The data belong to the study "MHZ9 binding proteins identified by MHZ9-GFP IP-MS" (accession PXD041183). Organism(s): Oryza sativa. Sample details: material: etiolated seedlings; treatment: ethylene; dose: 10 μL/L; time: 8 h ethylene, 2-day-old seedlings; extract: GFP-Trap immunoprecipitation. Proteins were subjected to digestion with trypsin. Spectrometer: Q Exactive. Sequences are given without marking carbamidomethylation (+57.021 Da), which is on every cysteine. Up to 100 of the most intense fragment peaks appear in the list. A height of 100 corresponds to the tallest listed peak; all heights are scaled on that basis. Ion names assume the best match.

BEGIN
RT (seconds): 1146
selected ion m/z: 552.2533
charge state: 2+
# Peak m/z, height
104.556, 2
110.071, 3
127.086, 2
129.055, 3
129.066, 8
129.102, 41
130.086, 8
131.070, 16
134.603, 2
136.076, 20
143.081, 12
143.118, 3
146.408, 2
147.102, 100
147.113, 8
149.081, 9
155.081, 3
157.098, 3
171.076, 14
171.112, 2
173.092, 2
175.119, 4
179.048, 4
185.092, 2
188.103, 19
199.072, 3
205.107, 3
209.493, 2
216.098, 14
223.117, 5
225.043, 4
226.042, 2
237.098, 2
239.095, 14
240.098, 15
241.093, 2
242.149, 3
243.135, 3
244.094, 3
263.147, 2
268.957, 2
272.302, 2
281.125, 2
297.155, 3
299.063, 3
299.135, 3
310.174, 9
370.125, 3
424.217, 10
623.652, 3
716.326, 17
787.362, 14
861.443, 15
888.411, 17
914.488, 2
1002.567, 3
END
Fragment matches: y1 (147.11), y2 (310.17), y3 (424.22), y5 (716.33), y6 (787.36), y7 (888.41), b2 (216.10), y1-H2O (129.10), y1-NH3 (130.09), b2-NH3 (199.07), b3-H2O (299.14), a2 (188.10), imm. Y (136.08)
Top hit: NTTAYENYK
How sure: 0.99
Bond coverage: 6 of 8
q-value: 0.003
Measured neutral mass: 1102.492 Da
Order not shown by the fragments: N1-T2, Y5-E6